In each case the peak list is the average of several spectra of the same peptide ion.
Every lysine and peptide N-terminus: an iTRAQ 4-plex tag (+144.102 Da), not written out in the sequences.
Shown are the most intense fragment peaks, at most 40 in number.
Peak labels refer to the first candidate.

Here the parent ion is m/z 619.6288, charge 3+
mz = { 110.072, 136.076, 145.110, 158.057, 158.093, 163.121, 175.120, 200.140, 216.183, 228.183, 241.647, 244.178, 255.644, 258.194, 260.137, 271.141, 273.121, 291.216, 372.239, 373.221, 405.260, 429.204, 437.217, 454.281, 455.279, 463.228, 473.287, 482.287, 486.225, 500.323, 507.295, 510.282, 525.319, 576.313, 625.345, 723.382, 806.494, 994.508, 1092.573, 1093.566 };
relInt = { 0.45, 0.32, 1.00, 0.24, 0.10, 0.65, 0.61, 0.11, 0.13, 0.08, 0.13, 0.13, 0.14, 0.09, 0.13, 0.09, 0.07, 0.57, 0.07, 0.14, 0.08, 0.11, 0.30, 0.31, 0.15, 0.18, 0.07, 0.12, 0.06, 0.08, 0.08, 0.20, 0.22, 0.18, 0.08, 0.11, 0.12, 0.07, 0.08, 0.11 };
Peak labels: 175.120 y1, 463.228 y4, 576.313 y5, 723.382 y6, 260.137 b1, 373.221 b2, 510.282 b3, 255.644 b3²⁺, 429.204 b6²⁺, 486.225 b7²⁺, 158.093 y1-NH3, 482.287 a3, 110.072 imm(H), 136.076 imm(Y), 145.110 cleaved tag
Possible peptides:
  DIHMTDNYFLSNSR (prob. 99%)
Mods: only the fixed ones | Bond coverage: 9 of 13 | Residues whose order the peaks leave open: M4-D6, S11-S13

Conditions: Sample source (organism): Plasmodium falciparum. Fragmented using HCD.